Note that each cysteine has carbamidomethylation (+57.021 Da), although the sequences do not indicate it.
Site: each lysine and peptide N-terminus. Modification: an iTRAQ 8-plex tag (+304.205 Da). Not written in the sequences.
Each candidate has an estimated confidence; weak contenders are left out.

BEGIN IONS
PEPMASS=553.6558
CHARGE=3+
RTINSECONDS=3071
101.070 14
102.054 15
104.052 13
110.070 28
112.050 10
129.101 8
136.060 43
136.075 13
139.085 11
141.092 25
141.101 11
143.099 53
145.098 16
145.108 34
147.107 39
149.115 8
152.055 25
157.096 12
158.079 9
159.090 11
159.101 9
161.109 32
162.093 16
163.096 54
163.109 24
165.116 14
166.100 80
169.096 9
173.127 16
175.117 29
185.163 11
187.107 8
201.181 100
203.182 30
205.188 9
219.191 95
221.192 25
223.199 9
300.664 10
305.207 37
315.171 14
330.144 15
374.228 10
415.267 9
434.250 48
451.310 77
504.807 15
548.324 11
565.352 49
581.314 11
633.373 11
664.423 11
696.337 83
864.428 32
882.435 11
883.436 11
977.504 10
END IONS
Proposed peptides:
- EFDVSLVNK, 99%
PTMs: only the fixed ones; Molecular formula: C61[13C]14H123N17[15N]2O22; Mass error: -2.7 ppm; Share of listed intensity explained: 28%; Protein: Glutamate dehydrogenase (bb8, Q9VCN3); Residues whose order the peaks leave open: V4-S5
Fragment annotation: 451.31 y1+ | 565.35 y2+ | 664.42 y3+ | 434.25 b1+ | 581.31 b2+ | 696.34 b3+ | 882.44 b5+ | 548.32 y2-NH3+ | 864.43 b5-H2O+ | 977.50 b6-H2O+ | 102.05 E immonium | 305.21 intact tag | 883.44 b5+ iso1

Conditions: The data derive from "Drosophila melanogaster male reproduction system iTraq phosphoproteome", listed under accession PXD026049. Sampled organism(s): Drosophila melanogaster. Male reproductive systems (testis, accessory gland, ejaculatory duct and bulb) dissected; proteins extracted, digested, iTRAQ-labelled, phosphopeptides enriched with TiO2; LC-MS/MS on Q Exactive HF. The sample: material: male reproductive system (testis, accessory gland, ejaculatory duct, ejaculatory bulb); extract: TiO2 phosphopeptide enrichment; mixed conditions: Wolbachia wMel-infected and uninfected males, 3 replicates each. The peptides come from proteins digested with trypsin. Instrument used: Q Exactive HF. Fragmentation used: HCD.